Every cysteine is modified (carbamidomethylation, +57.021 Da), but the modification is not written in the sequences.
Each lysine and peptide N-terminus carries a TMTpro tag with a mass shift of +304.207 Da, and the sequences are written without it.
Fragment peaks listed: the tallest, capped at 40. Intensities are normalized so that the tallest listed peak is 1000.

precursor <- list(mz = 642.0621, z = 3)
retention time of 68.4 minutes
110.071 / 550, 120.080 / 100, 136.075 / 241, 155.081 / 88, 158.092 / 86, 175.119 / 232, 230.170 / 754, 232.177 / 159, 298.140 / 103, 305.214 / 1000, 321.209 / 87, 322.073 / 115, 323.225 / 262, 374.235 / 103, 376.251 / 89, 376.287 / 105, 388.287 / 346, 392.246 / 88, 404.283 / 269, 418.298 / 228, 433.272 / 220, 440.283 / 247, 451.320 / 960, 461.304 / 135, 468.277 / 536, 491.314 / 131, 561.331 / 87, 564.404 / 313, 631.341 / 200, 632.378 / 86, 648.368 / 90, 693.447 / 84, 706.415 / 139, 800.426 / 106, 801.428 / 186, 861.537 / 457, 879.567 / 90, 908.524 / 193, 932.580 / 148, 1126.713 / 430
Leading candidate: YYKPAEIK
How sure: 99%
Mods: only the fixed ones
Chemical formula: C73[13C]21H149N13[15N]6O22
Backbone bonds with an ion: 6 of 7
Protein match: Phosphorylase b kinase regulatory subunit beta (Phkb, Q7TSH2)
Residues: 341-348
Protein's organism: Mus musculus
Order not shown by the fragments: P4-A5
Labelled peaks:
451.320	y1 +K
564.404	y2 +I
693.447	y3 +E
861.537	y5 +PA
468.277	b1 +Y
631.341	b2 +Y
374.235	y4-NH3^2+
440.283	a1
298.140	internal PAE
136.075	Y immonium
305.214	intact tag

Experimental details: Sampled organism(s): Mus musculus. For digestion, trypsin was used. The experiment used Orbitrap Fusion Lumos as its mass spectrometer.